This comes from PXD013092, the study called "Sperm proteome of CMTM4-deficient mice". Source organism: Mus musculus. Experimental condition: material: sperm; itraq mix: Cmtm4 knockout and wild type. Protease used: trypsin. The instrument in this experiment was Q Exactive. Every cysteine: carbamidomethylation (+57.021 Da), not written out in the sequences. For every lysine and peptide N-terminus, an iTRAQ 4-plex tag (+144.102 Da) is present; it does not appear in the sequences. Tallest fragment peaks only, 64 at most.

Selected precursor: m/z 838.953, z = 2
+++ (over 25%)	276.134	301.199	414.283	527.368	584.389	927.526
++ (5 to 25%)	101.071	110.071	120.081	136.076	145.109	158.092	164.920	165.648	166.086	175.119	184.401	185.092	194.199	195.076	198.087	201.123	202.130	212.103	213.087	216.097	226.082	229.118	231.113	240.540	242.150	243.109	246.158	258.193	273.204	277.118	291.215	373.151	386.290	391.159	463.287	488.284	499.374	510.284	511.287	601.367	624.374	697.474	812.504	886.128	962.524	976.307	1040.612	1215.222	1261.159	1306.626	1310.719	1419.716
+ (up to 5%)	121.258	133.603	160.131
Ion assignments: 101.071 (immonium Q) | 120.081 (immonium F) | 145.109 (tag ion) | 166.086 (y1) | 198.087 (TN-H2O internal) | 201.123 (ID-CO internal) | 202.130 (b1) | 216.097 (TN internal) | 229.118 (ID internal) | 242.150 (LQ internal) | 243.109 (NQ internal) | 273.204 (a2) | 276.134 (y2-H2O) | 277.118 (y2-NH3) | 301.199 (b2) | 386.290 (a3) | 391.159 (y3-NH3) | 414.283 (b3) | 499.374 (a4) | 527.368 (b4) | 584.389 (b5) | 697.474 (b6) | 812.504 (b7) | 927.526 (b8) | 1040.612 (b9)
What it could be:
  GVLLGIDDLQTNQF (99%)
Formula: C72[13C]3H121N18[15N]O24
Matched intensity: 66%
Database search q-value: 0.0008
Protein: Ras GTPase-activating-like protein IQGAP2 (Iqgap2, Q3UQ44)
Organism: Mus musculus
Measured neutral mass: 1675.891 Da
Order taken from the database: Q10-Q13